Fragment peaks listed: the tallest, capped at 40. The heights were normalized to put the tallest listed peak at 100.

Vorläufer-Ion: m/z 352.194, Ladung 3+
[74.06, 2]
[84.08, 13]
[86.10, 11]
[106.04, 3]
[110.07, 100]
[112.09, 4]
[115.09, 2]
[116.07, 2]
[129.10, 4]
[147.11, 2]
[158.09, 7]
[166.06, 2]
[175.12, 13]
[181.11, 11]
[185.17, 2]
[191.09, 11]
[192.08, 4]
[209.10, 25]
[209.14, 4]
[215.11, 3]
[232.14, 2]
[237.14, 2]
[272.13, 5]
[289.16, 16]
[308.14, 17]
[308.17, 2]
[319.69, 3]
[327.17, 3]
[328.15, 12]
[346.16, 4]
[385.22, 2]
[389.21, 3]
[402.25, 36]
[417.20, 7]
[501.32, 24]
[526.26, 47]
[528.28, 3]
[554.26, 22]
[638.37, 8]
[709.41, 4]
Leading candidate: HAHAHVLGGR [99%]
Modifications: none
Intensity explained: 85%
Termini: one end was not made by the enzyme
Peak labels: 86.10 immonium L/I; 110.07 immonium H; 112.09 immonium R-NH3; 158.09 y(1)-NH3; 175.12 y(1); 181.11 a(2); 209.10 b(2); 209.14 internal-HV-CO; 215.11 y(2)-NH3; 232.14 y(2); 237.14 internal-HV; 272.13 y(3)-NH3; 289.16 y(3); 308.17 internal-AHV; 327.17 b(6)++; 328.15 b(3)-H2O; 346.16 b(3); 385.22 y(4)-NH3; 389.21 a(4); 402.25 y(4); 417.20 b(4); 501.32 y(5); 526.26 a(5); 554.26 b(5); 638.37 y(6); 709.41 y(7)

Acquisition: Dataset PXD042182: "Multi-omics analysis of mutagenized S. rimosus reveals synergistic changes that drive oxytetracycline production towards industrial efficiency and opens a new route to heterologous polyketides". Origin (species): Streptomyces rimosus subsp. rimosus. Conditions of this sample: material: cells. Proteolysis: trypsin. Which instrument? Q Exactive HF. These are deconvoluted peaks, so an ion of higher charge, the precursor included, can appear at its 1+ m/z.